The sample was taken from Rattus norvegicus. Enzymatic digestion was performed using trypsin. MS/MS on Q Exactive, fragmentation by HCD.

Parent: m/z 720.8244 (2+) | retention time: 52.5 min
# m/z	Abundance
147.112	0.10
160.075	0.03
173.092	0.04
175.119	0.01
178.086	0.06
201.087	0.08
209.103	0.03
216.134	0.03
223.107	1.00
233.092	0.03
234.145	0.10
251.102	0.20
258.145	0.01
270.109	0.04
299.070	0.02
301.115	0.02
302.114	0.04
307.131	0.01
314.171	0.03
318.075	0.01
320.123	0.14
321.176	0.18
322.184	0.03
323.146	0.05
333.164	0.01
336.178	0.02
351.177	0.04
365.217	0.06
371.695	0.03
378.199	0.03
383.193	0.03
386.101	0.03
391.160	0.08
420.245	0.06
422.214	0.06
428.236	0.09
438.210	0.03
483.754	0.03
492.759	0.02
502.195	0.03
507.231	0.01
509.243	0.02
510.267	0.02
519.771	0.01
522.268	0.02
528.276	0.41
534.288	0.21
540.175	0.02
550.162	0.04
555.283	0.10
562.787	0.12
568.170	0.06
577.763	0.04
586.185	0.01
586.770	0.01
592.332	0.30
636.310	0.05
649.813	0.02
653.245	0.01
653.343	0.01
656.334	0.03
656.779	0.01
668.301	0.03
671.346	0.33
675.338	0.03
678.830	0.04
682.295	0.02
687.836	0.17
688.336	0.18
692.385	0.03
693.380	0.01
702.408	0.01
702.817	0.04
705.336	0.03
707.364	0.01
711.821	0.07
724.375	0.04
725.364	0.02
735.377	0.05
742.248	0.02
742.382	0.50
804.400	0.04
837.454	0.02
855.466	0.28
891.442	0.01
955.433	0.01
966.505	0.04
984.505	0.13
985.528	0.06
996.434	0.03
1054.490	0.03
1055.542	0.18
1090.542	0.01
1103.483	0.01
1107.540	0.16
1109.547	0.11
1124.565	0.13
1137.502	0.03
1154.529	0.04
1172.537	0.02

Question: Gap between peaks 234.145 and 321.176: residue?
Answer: The spacing comes out at 87.031. That corresponds to serine (S), residue mass 87.032.

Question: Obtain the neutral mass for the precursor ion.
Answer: Applying (m/z − 1.00728) × 2 yields 1439.634 Da.

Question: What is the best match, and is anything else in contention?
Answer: SYC(+31.99)AEIAHNVSSK
ID confidence: probable

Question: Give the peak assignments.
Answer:
147.11: y1
173.09: AE-CO internal
201.09: AE internal
209.10: AH internal
216.13: y2-H2O
223.11: a2
233.09: b2-H2O
234.15: y2
251.10: b2
299.07: YC(+31.99) internal
314.17: AEI internal
321.18: y3
322.18: IAH internal
323.15: AHN internal
336.18: y6 2+
351.18: HNV internal
371.70: y7 2+
386.10: b3
420.25: y4
422.21: AHNV internal
428.24: y8 2+
438.21: HNVS internal
483.75: y9-H2O 2+
492.76: y9 2+
502.20: b9-H2O 2+
528.28: y10 2+
534.29: y5
568.17: b5-H2O
586.19: b5
586.77: y11-H2O 2+
668.30: y12-H2O 2+
671.35: y6
711.82: prec-H2O 2+
724.38: y7-H2O
742.38: y7
837.45: y8-H2O
855.47: y8
966.51: y9-H2O
984.51: y9
1055.54: y10
1172.54: y11-H2O

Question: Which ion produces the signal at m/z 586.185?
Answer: The signal at m/z 586.185 corresponds to b5, namely the first 5 residues (SYCAE), charge 1+.

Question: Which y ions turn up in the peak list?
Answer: y1, y2, y3, y4, y5, y6, y7, y8, y9 and y10.